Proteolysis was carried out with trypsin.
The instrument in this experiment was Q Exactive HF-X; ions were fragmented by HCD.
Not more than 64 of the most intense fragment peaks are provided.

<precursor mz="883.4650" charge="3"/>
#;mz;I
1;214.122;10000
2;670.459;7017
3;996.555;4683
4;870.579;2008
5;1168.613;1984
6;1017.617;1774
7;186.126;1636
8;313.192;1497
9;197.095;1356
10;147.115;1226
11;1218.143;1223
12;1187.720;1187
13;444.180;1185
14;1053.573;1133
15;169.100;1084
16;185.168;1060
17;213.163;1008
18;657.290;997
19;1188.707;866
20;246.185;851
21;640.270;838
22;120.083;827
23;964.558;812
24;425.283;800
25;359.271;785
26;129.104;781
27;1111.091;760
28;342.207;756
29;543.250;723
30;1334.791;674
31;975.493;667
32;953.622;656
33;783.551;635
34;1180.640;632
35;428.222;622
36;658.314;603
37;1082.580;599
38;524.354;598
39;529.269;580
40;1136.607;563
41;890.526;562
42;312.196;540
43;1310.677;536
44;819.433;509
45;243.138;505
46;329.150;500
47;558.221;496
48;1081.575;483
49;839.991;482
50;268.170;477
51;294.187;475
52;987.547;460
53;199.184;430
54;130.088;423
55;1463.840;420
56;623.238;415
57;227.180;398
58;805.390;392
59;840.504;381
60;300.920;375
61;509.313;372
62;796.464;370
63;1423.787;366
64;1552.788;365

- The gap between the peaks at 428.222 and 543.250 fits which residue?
  Gap: 115.028 | Match: aspartate (D) | Residue mass: 115.027

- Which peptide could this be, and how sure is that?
  VNVDDNPDTSKEFGIM(ox)SIPTLLVK
Certainty: 0.99

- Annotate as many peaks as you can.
  120.083 = imm F, 129.104 = y1-H2O, 130.088 = y1-NH3, 147.115 = y1, 185.168 = LV-CO internal, 186.126 = a2, 197.095 = b2-NH3, 199.184 = LL-CO internal, 213.163 = LV internal, 214.122 = b2, 227.180 = LL internal, 246.185 = y2, 294.187 = IPT-H2O internal, 312.196 = IPT internal, 313.192 = b3, 329.150 = NVD internal, 359.271 = y3, 425.283 = IPTL internal, 428.222 = b4, 444.180 = NVDD internal, 509.313 = y9 2+, 524.354 = PTLLV internal, 529.269 = PDTSK internal, 543.250 = b5, 640.270 = b6-NH3, 657.290 = b6, 658.314 = PDTSKE internal, 670.459 = y6, 783.551 = y7, 839.991 = y15 2+, 870.579 = y8, 953.622 = y9-CH4SO, 964.558 = y18-CH4SO 2+, 987.547 = y18-H2O 2+, 996.555 = y18 2+, 1017.617 = y9, 1053.573 = y19 2+, 1111.091 = y20 2+, 1136.607 = y21-CH4SO 2+, 1168.613 = y21 2+, 1187.720 = y11, 1218.143 = y22 2+, 1334.791 = y12, 1463.840 = y13